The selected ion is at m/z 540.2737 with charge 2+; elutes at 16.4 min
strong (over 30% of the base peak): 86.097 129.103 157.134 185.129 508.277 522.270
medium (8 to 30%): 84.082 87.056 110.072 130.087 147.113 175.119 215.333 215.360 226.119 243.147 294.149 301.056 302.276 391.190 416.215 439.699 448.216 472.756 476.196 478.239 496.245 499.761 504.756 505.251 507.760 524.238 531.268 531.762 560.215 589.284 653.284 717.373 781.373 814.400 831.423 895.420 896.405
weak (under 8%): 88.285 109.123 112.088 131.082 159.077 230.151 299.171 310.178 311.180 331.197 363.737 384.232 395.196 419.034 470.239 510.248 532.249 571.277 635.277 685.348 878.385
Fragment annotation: 147.11 -> y(1)+ +K, 294.15 -> y(2)+ +M(ox), 395.20 -> y(3)+ +T, 524.24 -> y(4)+ +E, 653.28 -> y(5)+ +E, 781.37 -> y(6)+ +K, 391.19 -> y(6)++, 895.42 -> y(7)+ +N, 448.22 -> y(7)++, 504.76 -> y(8)++ +L, 185.13 -> b(2)+ +AL, 299.17 -> b(3)+ +N, 685.35 -> b(6)+ +KEE, 129.10 -> y(1)-H2O+, 130.09 -> y(1)-NH3+, 230.15 -> y(2)-CH4SO+, 331.20 -> y(3)-CH4SO+, 589.28 -> y(5)-CH4SO+, 635.28 -> y(5)-H2O+, 831.42 -> y(7)-CH4SO+, 878.39 -> y(7)-NH3+, 416.22 -> y(7)-CH4SO++, 439.70 -> y(7)-NH3++, 472.76 -> y(8)-CH4SO++, 496.25 -> y(8)-NH3++, 157.13 -> a(2)+, 508.28 -> precursor-CH4SO++, 531.27 -> precursor-H2O++, 531.76 -> precursor-NH3++, 243.15 -> int NK, 84.08 -> imm(K-NH3), 86.10 -> imm(L/I), 87.06 -> imm(N)
Peptide candidates:
#1 ALNKEETM(ox)K, probability 0.99
PTMs: oxidation on M8 | Molecular formula: C44H78N12O17S | Precursor mass error: -0.0 ppm | Matched intensity: 67% | Cleavages seen: 8 of 8 | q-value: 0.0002 | Taxon: Ectocarpus siliculosus | Observed mass: 1078.533 Da | Residues whose order the peaks leave open: none

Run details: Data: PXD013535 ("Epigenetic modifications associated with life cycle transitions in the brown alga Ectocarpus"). Species sampled: Ectocarpus siliculosus. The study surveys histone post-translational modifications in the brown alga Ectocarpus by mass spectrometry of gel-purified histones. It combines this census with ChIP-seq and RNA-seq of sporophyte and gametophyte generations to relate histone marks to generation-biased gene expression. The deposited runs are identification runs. Sample details: strain: Ec32; material: histones from isolated nuclei; extract: acid-extracted histones, SDS-PAGE gel band, protease digest. The digest was prepared with trypsin. These are HCD spectra acquired on Q Exactive HF-X.